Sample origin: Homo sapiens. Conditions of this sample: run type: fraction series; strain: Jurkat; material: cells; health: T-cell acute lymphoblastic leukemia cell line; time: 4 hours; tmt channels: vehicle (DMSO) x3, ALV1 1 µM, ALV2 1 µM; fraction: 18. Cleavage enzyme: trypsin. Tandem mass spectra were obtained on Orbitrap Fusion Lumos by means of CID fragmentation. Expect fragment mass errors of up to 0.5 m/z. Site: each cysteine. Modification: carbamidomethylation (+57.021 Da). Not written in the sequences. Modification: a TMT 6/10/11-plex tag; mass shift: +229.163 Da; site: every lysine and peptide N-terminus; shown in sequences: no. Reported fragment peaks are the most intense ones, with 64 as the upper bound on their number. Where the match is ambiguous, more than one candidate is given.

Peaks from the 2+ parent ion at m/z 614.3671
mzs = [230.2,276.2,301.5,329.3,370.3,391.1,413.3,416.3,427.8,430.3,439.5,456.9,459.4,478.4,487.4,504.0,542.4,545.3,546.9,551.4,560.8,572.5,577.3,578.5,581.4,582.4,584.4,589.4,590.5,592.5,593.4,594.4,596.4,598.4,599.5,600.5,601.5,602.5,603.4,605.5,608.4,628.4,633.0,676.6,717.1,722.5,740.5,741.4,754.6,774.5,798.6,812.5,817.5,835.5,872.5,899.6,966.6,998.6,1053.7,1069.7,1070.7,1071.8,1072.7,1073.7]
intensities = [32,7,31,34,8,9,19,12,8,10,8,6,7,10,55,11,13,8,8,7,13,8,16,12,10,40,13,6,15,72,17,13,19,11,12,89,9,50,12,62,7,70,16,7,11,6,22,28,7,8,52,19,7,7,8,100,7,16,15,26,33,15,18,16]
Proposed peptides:
- VSALPTPASR, probability 0.99
Mods: only the fixed ones
Chemical formula: C51[13C]4H95N14[15N]O16
Monoisotopic mass: 1226.7186 Da
Error: +0.9 ppm
Share of listed intensity explained: 50%
Bonds covered: 7 of 9
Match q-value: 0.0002
Taxon: Homo sapiens
Precursor neutral mass: 1226.720 Da
Order not shown by the fragments: P5-T6, P7-A8
Identified fragments:
899.6: y9
600.5: b4
628.4: y6
605.5: p-H2O++
487.4: b3
798.6: b6
582.4: b4-H2O
329.3: b1
301.5: a1
741.4: y7
812.5: y8
413.3: y4-NH3
1053.7: b9
416.3: b2
430.3: y4
601.5: b4 isotope
572.5: a4
966.6: b8
459.4: a3